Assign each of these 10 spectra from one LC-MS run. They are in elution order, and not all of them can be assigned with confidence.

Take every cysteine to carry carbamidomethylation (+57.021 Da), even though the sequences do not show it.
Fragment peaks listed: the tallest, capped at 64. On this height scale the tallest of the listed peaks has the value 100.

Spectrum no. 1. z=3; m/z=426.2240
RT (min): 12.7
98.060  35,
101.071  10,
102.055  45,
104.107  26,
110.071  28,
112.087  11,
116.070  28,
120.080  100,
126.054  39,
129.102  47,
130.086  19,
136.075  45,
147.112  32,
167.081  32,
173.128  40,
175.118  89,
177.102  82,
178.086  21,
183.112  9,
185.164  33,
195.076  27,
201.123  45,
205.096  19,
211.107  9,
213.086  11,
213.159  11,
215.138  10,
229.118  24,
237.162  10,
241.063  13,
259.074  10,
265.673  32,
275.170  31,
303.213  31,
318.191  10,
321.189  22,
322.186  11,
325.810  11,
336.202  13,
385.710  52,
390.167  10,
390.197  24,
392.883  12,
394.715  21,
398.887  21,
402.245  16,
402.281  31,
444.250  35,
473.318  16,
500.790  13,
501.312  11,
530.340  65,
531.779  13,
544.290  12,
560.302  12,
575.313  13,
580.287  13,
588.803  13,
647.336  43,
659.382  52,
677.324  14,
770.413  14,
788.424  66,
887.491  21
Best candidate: [+42.0106]-M[+15.9949]SLVEEGAVKR
Confidence in the match: very likely, 90%
Other candidates: none in contention
Mods: acetylation on the N-terminus and oxidation on M1 | Calculated monoisotopic mass: 1275.6493 Da | Cleavages seen: 9 of 10 | Measured neutral mass: 1275.650 Da
Ions assigned: 175.118 is y_1 +R, 303.213 is y_2 +K, 402.281 is y_3 +V, 473.318 is y_4 +A, 237.162 is y_4(2+), 530.340 is y_5 +G, 265.673 is y_5(2+), 659.382 is y_6 +E, 788.424 is y_7 +E, 394.715 is y_7(2+), 887.491 is y_8 +V, 444.250 is y_8(2+), 500.790 is y_9(2+) +L, 390.167 is b_3 +[+42.0106]-M[+15.9949]SL, 321.189 is y_6-18(2+), 770.413 is y_7-18, 385.710 is y_7-18(2+), 213.086 is b_2-64, 259.074 is b_2-18, 102.055 is imm. E, 112.087 is imm. R-17

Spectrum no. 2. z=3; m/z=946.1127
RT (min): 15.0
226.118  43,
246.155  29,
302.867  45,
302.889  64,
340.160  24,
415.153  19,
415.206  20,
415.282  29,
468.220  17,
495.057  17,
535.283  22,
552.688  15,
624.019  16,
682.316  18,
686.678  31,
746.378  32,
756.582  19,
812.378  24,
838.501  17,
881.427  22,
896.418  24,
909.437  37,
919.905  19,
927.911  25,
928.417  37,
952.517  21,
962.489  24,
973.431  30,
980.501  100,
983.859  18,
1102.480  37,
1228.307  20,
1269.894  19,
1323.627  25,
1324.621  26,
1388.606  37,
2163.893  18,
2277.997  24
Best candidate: KTTTYTQGVPQNQGDLEYQM[+15.9949]STTAR selected as M+2
Confidence in the match: likely, 80%
Other candidates: KTTTYTQGVPQN[+0.9840]QGDLEYQM[+15.9949]STTAR selected as M+1 - long shot, 5%; something unlisted - long shot, 15%
Source protein: Junction plakoglobin (Jup, Q02257) | Measured neutral mass: 2835.316 Da (M+2 peak)
Ions assigned (first sequence): 246.155 is y_2 +AR, 535.283 is y_5 +STT, 682.316 is y_6 +M[+15.9949], 973.431 is y_8 +YQ, 1102.480 is y_9 +E, 927.911 is y_16(2+), 881.427 is b_8, 980.501 is b_9 +V, 746.378 is y_7-64, 909.437 is y_8-64, 962.489 is b_9-18, 340.160 is PQN internal, 415.153 is NQGD internal, 468.220 is PQNQ internal, 928.417 is y_16(2+) iso1

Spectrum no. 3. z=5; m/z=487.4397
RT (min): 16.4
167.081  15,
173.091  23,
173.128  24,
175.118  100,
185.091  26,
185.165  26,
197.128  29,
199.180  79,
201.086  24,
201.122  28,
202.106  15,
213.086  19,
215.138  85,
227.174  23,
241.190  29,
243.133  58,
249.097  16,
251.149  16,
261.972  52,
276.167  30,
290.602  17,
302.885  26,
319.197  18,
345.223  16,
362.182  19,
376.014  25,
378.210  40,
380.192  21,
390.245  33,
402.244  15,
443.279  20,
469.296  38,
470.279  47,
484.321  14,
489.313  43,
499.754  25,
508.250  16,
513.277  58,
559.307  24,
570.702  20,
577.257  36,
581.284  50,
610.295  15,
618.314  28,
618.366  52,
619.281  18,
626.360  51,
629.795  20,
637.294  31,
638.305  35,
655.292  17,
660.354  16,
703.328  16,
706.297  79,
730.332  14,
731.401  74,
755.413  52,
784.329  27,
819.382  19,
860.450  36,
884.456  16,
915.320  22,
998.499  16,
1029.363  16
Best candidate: IIEIHQEM[+15.9949]FNYNEHEVSKR selected as M+1
Confidence in the match: near certain, 98%
Other candidates: none in contention
Mods: oxidation on M8 | Calculated monoisotopic mass: 2431.1590 Da | Cleavages seen: 10 of 18 | Source protein: Pre-mRNA-processing factor 39 (Prpf39, Q8K2Z2) | Measured neutral mass: 2432.162 Da (M+1 peak)
Ions assigned: 175.118 is y_1 +R, 390.245 is y_3 +SK, 489.313 is y_4 +V, 755.413 is y_6 +HE, 378.210 is y_6(2+), 884.456 is y_7 +E, 998.499 is y_8 +N, 499.754 is y_8(2+), 581.284 is y_9(2+) +Y, 638.305 is y_10(2+) +N, 655.292 is y_15(3+), 227.174 is b_2 +II, 469.296 is b_4 +EI, 629.795 is y_10-17(2+), 703.328 is y_11-17(2+), 199.180 is a_2, 362.182 is EIH-18 internal, 380.192 is EIH internal, 508.250 is EIHQ internal

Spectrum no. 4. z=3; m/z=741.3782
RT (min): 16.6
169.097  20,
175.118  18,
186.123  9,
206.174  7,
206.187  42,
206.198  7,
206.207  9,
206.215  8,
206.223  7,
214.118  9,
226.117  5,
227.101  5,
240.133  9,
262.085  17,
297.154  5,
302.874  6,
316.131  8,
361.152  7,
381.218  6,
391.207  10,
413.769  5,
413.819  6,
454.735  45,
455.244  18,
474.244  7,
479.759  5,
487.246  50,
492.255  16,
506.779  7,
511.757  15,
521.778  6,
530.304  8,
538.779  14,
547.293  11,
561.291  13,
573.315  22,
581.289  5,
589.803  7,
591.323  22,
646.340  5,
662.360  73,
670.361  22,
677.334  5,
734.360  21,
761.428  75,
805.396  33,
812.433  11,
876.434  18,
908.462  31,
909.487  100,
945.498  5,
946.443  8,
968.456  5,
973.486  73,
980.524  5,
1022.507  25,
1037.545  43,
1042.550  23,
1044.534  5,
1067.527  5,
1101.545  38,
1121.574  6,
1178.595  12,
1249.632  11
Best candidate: not identified
Measured neutral mass: 2221.113 Da

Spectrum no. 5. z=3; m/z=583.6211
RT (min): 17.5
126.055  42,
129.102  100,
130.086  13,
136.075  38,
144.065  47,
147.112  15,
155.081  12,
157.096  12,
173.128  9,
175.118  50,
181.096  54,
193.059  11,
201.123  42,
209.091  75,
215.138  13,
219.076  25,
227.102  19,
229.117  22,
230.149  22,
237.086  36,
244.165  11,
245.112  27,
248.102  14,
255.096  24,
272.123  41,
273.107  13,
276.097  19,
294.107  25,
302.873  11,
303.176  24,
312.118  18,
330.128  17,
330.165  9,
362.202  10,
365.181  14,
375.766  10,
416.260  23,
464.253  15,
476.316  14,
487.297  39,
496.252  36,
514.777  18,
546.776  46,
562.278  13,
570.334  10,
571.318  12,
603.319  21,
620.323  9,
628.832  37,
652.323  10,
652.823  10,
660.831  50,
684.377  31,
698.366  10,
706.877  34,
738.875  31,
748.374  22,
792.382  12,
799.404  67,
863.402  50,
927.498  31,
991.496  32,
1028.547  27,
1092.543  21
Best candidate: [+42.0106]-ETGVDLTKDNM[+15.9949]ALQR
Confidence in the match: very likely, 85%
Other candidates: something unlisted - long shot, 15%
Mods: acetylation on the N-terminus and oxidation on M11 | Calculated monoisotopic mass: 1747.8411 Da | Cleavages seen: 12 of 14 | Source protein: Stress-70 protein, mitochondrial (Hspa9, P38647) | Measured neutral mass: 1747.841 Da
Ions assigned: 175.118 is y_1 +R, 303.176 is y_2 +Q, 416.260 is y_3 +L, 487.297 is y_4 +A, 748.374 is y_6 +NM[+15.9949], 863.402 is y_7 +D, 991.496 is y_8 +K, 496.252 is y_8(2+), 1092.543 is y_9 +T, 546.776 is y_9(2+), 603.319 is y_10(2+) +L, 660.831 is y_11(2+) +D, 738.875 is y_13(2+) +GV, 273.107 is b_2 +[+42.0106]-ET, 330.128 is b_3 +G, 570.334 is y_5-64, 684.377 is y_6-64, 799.404 is y_7-64, 927.498 is y_8-64, 464.253 is y_8-64(2+), 1028.547 is y_9-64, 514.777 is y_9-64(2+), 571.318 is y_10-64(2+), 628.832 is y_11-64(2+), 652.323 is y_11-17(2+), 706.877 is y_13-64(2+), 255.096 is b_2-18, 312.118 is b_3-18, 144.065 is a_1, 245.112 is a_2, 272.123 is GVD internal, 330.165 is DLT internal, 652.823 is y_11-17(2+) iso1

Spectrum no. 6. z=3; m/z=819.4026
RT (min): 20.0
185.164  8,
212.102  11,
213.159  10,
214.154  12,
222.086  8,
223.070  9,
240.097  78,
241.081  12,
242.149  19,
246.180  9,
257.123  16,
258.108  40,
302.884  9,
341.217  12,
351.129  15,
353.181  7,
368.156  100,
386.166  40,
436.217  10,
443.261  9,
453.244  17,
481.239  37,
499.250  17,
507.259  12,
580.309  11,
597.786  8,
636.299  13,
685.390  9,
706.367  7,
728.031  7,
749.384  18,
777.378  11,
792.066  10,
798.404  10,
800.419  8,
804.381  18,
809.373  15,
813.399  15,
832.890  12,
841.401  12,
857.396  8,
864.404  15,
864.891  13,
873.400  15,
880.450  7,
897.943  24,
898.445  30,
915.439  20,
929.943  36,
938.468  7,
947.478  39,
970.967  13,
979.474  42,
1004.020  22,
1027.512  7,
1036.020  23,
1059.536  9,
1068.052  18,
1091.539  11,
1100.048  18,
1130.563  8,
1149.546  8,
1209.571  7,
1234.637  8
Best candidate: none found
Measured neutral mass: 2455.186 Da

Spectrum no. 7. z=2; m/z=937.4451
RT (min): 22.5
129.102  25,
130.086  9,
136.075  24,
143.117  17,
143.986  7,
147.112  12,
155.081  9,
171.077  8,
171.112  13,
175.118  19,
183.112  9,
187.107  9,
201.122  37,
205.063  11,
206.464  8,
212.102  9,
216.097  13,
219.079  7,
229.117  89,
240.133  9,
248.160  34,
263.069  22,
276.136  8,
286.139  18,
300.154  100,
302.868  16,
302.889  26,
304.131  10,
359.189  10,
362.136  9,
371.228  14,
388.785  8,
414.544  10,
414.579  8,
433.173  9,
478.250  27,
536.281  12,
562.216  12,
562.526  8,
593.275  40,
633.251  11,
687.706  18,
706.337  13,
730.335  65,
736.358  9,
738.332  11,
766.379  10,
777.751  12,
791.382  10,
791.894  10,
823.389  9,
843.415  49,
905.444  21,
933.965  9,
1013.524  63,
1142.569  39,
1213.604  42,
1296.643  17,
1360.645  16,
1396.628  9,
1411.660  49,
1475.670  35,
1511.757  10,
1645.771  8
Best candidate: VEAVN[+0.9840]M[+15.9949]AEGIIHDTETK
Confidence in the match: near certain, 99%
Other candidates: none in contention
Mods: deamidation on N5 and oxidation on M6 | Calculated monoisotopic mass: 1872.8775 Da | Cleavages seen: 13 of 16 | Source protein: Stress-70 protein, mitochondrial (Hspa9, P38647) | Measured neutral mass: 1872.876 Da
Ions assigned: 147.112 is y_1 +K, 248.160 is y_2 +T, 478.250 is y_4 +TE, 593.275 is y_5 +D, 730.335 is y_6 +H, 843.415 is y_7 +I, 1013.524 is y_9 +GI, 1142.569 is y_10 +E, 1213.604 is y_11 +A, 1360.645 is y_12 +M[+15.9949], 1475.670 is y_13 +N[+0.9840], 738.332 is y_13(2+), 1645.771 is y_15 +AV, 823.389 is y_15(2+), 229.117 is b_2 +VE, 300.154 is b_3 +A, 1396.628 is b_13, 129.102 is y_1-18, 130.086 is y_1-17, 359.189 is y_3-18, 1296.643 is y_12-64, 1411.660 is y_13-64, 706.337 is y_13-64(2+), 201.122 is a_2, 905.444 is p-64(2+), 143.117 is AV-28 internal, 171.112 is AV internal, 219.079 is M[+15.9949]A internal, 263.069 is N[+0.9840]M[+15.9949] internal, 286.139 is AVN[+0.9840] internal, 362.136 is VN[+0.9840]M[+15.9949] internal, 433.173 is AVN[+0.9840]M[+15.9949] internal

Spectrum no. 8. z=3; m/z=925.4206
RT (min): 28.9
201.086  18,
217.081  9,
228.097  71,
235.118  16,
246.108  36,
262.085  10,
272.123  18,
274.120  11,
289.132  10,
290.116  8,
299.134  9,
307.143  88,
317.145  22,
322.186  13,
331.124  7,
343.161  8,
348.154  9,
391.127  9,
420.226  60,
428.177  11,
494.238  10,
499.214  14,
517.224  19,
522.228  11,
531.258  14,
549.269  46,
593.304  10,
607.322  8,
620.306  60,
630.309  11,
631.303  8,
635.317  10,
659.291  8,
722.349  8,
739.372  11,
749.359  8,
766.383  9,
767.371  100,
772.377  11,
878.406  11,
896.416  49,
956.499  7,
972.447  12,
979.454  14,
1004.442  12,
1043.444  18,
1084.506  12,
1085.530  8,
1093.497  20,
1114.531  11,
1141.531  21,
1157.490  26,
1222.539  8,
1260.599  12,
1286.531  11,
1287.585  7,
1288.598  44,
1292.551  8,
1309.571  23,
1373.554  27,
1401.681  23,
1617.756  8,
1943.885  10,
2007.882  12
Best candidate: SSAAQ[+0.9840]AIHPGYGFLSENM[+15.9949]EFAELCK
Confidence in the match: near certain, 98%
Other candidates: none in contention
Mods: deamidation on Q5 and oxidation on M18 | Calculated monoisotopic mass: 2773.2364 Da | Cleavages seen: 18 of 24 | Source protein: Methylcrotonoyl-CoA carboxylase subunit alpha, mitochondrial (Mccc1, Q99MR8) | Measured neutral mass: 2773.240 Da
Ions assigned: 307.143 is y_2 +CK, 420.226 is y_3 +L, 549.269 is y_4 +E, 620.306 is y_5 +A, 896.416 is y_7 +EF, 1043.444 is y_8 +M[+15.9949], 522.228 is y_8(2+), 1157.490 is y_9 +N, 1286.531 is y_10 +E, 1373.554 is y_11 +S, 246.108 is b_3 +SSA, 317.145 is b_4 +A, 517.224 is b_6 +Q[+0.9840]A, 630.309 is b_7 +I, 767.371 is b_8 +H, 1084.506 is b_11 +PGY, 1141.531 is b_12 +G, 1288.598 is b_13 +F, 1401.681 is b_14 +L, 1617.756 is b_16 +SE, 2007.882 is b_19 +NM[+15.9949]E, 1004.442 is b_19(2+), 289.132 is y_2-18, 290.116 is y_2-17, 531.258 is y_4-18, 878.406 is y_7-18, 979.454 is y_8-64, 1093.497 is y_9-64, 1222.539 is y_10-64, 1309.571 is y_11-64, 1943.885 is y_17-64, 228.097 is b_3-18, 299.134 is b_4-18, 428.177 is b_5-18, 499.214 is b_6-18, 749.359 is b_8-18, 739.372 is a_8, 1260.599 is a_13, 201.086 is AQ[+0.9840] internal, 217.081 is SE internal, 235.118 is HP internal, 262.085 is NM[+15.9949] internal, 272.123 is AAQ[+0.9840] internal, 274.120 is LC internal, 322.186 is AIH internal, 331.124 is SEN internal, 343.161 is AAQ[+0.9840]A internal, 348.154 is EFA internal, 391.127 is ENM[+15.9949] internal, 635.317 is PGYGFL internal

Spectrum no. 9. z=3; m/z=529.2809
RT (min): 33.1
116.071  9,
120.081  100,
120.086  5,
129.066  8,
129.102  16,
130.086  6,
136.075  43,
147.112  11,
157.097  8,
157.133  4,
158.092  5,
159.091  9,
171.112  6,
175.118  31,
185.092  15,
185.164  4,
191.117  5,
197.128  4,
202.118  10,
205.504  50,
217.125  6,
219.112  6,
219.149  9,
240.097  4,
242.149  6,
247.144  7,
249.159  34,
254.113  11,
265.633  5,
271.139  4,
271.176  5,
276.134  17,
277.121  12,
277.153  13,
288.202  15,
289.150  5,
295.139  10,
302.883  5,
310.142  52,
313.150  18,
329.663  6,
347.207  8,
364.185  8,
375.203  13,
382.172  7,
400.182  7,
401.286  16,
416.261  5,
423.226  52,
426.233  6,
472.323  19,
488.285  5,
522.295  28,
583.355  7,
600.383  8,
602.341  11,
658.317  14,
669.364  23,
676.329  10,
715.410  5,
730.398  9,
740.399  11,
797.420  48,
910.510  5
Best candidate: LYSPSQIGAFVLM[+31.9898]K
Confidence in the match: very likely, 90%
Other candidates: none in contention
Mods: dioxidation on M13 | Calculated monoisotopic mass: 1584.8222 Da | Cleavages seen: 10 of 13 | Source protein: Stress-70 protein, mitochondrial (Hspa9, P38647) | Measured neutral mass: 1584.821 Da
Ions assigned: 147.112 is y_1 +K, 310.142 is y_2 +M[+31.9898], 423.226 is y_3 +L, 522.295 is y_4 +V, 669.364 is y_5 +F, 740.399 is y_6 +A, 797.420 is y_7 +G, 910.510 is y_8 +I, 277.153 is b_2 +LY, 364.185 is b_3 +S, 676.329 is b_6 +PSQ, 129.102 is y_1-18, 130.086 is y_1-17, 658.317 is b_6-18, 249.159 is a_2, 129.066 is GA internal, 157.097 is SP-28 internal, 171.112 is IG internal, 185.092 is SP internal, 191.117 is AF-28 internal, 219.112 is AF internal, 219.149 is FV-28 internal, 242.149 is QI internal, 247.144 is FV internal, 276.134 is GAF internal, 277.121 is LM[+31.9898] internal, 295.139 is PSQ-18 internal, 313.150 is PSQ internal, 375.203 is GAFV internal, 400.182 is SPSQ internal, 426.233 is PSQI internal, 120.081 is imm. F, 136.075 is imm. Y

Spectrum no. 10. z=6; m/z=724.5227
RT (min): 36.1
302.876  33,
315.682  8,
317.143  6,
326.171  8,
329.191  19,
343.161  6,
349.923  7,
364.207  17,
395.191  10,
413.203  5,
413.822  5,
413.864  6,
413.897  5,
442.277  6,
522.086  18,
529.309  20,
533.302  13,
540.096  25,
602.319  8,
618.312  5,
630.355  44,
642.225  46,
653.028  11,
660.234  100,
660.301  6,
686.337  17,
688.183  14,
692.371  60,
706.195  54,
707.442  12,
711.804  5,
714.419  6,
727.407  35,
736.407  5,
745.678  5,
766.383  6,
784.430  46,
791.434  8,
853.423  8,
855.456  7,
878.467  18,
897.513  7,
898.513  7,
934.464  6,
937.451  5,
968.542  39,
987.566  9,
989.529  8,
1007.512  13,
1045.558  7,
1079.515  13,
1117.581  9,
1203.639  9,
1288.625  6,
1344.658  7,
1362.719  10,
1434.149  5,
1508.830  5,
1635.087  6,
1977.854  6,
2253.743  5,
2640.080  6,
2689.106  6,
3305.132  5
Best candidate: SSAAQAIHPGYGFLSEN[+0.9840]M[+15.9949]EFAELCKQEGIIFIGPPSSAIR selected as M+2
Confidence in the match: long shot, 35%
Other candidates: SSAAQAIHPGYGFLSENM[+15.9949]EFAELCKQEGIIFIGPPSSAIR selected as M+3 - long shot, 10%; SSAAQAIHPGYGFLSENM[+15.9949]EFAELCKQ[+0.9840]EGIIFIGPPSSAIR selected as M+2 - long shot, 10%; something unlisted - toss-up, 45%
Measured neutral mass: 4341.093 Da (M+2 peak)
Ions assigned (first sequence): 533.302 is y_5, 630.355 is y_6 +P, 315.682 is y_6(2+), 727.407 is y_7 +P, 364.207 is y_7(2+), 784.430 is y_8 +G, 897.513 is y_9 +I, 317.143 is b_4, 766.383 is b_8, 898.513 is y_9 iso1

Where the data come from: The biological material was derived from Mus musculus. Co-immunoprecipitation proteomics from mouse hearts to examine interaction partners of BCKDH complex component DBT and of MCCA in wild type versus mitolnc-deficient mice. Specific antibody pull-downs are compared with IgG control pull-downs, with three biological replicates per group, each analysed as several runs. Recorded for this sample: genotype: wild type; treatment: anti-MCCA antibody pull-down. The protease used was trypsin. Fragmentation by HCD; spectra measured on Q Exactive.